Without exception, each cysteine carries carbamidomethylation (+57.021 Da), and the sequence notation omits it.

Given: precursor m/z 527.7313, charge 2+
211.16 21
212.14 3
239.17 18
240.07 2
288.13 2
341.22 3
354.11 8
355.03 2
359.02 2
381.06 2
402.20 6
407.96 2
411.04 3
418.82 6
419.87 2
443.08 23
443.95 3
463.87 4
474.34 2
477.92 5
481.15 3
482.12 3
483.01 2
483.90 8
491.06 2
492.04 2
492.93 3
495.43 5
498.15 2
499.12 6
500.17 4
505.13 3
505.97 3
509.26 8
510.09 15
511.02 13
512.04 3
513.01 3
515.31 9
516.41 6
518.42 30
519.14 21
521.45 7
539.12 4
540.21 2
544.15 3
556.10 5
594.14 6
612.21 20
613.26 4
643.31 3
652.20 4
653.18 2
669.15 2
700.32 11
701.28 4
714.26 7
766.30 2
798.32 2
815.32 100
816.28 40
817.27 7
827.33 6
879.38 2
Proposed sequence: FTSYIGM(ox)GY
Posterior probability: 98%
Matched intensity: 23%
Bonds covered: 3 of 8
Protein's organism: Escherichia coli
Order not shown by the fragments: F1-Y4, G6-M7, G8-Y9
Peaks accounted for:
518.42,parent-H2O^2
443.08,y4
612.21,b5
239.17,y2
594.14,b5-H2O
499.12,b4
556.10,y5
613.26,b5 M+1
481.15,b4-H2O
443.95,y4 M+1
798.32,b7-H2O

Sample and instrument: Material from Escherichia coli was analysed. Sample details: method: C18 nanoLC, Orbitrap Fusion Lumos, positive mode, DDA CID. Proteolysis: trypsin. Acquired with CID fragmentation. The fragment scans are low resolution (about ±0.5 m/z).